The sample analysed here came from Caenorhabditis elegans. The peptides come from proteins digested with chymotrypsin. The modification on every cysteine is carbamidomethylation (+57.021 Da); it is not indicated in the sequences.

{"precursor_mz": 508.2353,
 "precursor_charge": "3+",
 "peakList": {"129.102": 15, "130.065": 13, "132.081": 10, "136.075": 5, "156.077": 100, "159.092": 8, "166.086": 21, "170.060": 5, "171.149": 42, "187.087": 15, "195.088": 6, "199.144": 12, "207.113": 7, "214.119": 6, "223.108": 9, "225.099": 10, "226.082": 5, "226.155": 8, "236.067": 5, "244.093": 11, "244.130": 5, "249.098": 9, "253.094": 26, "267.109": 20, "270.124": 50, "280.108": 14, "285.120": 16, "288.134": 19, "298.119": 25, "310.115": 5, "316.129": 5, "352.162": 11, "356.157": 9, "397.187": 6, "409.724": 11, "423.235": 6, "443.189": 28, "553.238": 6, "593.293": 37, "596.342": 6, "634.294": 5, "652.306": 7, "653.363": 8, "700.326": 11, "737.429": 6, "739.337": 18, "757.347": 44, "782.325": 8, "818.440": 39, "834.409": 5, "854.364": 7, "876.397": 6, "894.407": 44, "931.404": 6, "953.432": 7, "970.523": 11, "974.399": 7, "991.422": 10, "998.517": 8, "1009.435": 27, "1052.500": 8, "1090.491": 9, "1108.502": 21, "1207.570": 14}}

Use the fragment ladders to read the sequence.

The precursor at m/z 508.2353 with charge 3+ has a neutral mass of 1521.684 Da.

Starting from water plus a proton (19.018), the y series reads from the C-terminus:
y1 156.077: +137.059 = H
y2 285.120: +129.043 = E
y3 356.157: +71.037 = A
y4 443.189: +87.032 = S
y? 700.326: +257.137 = a mass that would fit E + K, or R + T
y? 757.347: +57.021 = G
y? 894.407: +137.060 = H
y? 1009.435: +115.028 = D
y? 1108.502: +99.067 = V
y? 1207.570: +99.068 = V
End of the y ladder to MH+: 315.12 = a mass that would fit E + W

From these steps alone: [gap 315.12]VVDHG[gap 257.137]SAEH.

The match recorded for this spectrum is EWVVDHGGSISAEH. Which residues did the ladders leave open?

EW accounts for the 315.12 gap (calc. 315.122).
GSI accounts for the 257.137 gap (calc. 257.138).
Peptide mass: 1521.685 Da (calculated).

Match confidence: high, 99%
Peak identities: 156.077 is y1, 159.092 is W immonium, 171.149 is internal-VV-CO, 195.088 is internal-HG, 199.144 is internal-VV, 225.099 is internal-DH-CO, 253.094 is internal-DH, 267.109 is y2-H2O, 285.120 is y2, 288.134 is a2, 298.119 is b2-H2O, 310.115 is internal-DHG, 316.129 is b2, 352.162 is internal-VDH, 356.157 is y3, 397.187 is b3-H2O, 443.189 is y4, 700.326 is y7, 739.337 is y8-H2O, 757.347 is y8, 876.397 is y9-H2O, 894.407 is y9, 991.422 is y10-H2O, 1009.435 is y10, 1090.491 is y11-H2O, 1108.502 is y11, 1207.570 is y12